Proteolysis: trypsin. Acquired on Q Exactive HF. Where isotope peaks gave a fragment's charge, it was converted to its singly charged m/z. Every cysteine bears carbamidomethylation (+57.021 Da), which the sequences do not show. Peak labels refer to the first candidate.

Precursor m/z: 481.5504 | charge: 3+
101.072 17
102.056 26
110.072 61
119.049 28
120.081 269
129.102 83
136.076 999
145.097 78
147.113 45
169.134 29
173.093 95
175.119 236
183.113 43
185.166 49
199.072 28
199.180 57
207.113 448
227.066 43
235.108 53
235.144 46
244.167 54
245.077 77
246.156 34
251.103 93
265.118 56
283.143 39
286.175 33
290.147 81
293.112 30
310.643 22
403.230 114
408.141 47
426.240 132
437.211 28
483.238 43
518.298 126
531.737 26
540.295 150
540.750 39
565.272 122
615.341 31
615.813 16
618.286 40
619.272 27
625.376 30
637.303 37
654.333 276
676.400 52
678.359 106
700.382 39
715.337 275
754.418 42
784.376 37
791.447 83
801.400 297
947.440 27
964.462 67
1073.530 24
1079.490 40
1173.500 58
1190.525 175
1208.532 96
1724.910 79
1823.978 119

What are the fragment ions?
136.076 -> Y immonium | 207.113 -> a2 | 801.400 -> y6 | 654.333 -> y5 | 120.081 -> F immonium | 175.119 -> y1 | 1190.525 -> y9-H2O | 403.230 -> y3 | 1208.532 -> y9 | 290.147 -> y2 | 245.077 -> internal ED | 964.462 -> y7 | 110.072 -> H immonium | 265.118 -> internal YE-CO | 235.108 -> b2 | 408.141 -> internal YED | 227.066 -> internal ED-H2O | 1079.490 -> y8 | 637.303 -> y5-NH3 | 784.376 -> y6-NH3 | 293.112 -> internal YE | 947.440 -> y7-NH3 | 102.056 -> E immonium | 531.737 -> y8-NH3^2

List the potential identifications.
{"AYEDYFNHLDR": 0.99}

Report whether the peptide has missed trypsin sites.
Missed sites: 0.